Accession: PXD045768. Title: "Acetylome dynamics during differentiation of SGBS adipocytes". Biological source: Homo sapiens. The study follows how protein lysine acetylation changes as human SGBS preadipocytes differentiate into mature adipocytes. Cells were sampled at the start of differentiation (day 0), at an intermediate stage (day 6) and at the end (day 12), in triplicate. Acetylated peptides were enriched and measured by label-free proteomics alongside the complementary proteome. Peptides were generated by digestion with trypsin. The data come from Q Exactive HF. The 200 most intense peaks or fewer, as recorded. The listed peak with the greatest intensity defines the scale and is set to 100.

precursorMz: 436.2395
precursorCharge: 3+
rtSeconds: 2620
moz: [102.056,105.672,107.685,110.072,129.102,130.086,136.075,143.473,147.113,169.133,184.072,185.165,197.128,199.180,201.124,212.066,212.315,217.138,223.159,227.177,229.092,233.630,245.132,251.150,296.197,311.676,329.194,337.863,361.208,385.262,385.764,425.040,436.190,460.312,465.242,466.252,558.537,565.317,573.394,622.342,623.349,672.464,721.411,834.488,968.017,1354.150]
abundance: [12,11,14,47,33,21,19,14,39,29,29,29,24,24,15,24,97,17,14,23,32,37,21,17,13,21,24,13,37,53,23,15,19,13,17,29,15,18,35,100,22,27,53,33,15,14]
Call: NNMLLVGVHGPR (prob. 0.99)
Formula: C56H95N19O15S
Calculated mass: 1305.6976 Da
Error: -0.7 ppm
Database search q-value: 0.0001
Source protein: Filamin-A (FLNA, P21333)
Residues: 2587-2598
Protein's organism: Homo sapiens
Neutral mass: 1305.697 Da
Termini: one end was not made by the enzyme
What each peak is: 110.072 (Imm-H), 212.066 (b2-NH3), 229.092 (b2), 233.630 (y4++), 311.676 (y6++), 329.194 (y3), 361.208 (y7++), 466.252 (y4), 565.317 (y5), 622.342 (y6), 623.349 (y6 isotope), 721.411 (y7), 834.488 (y8)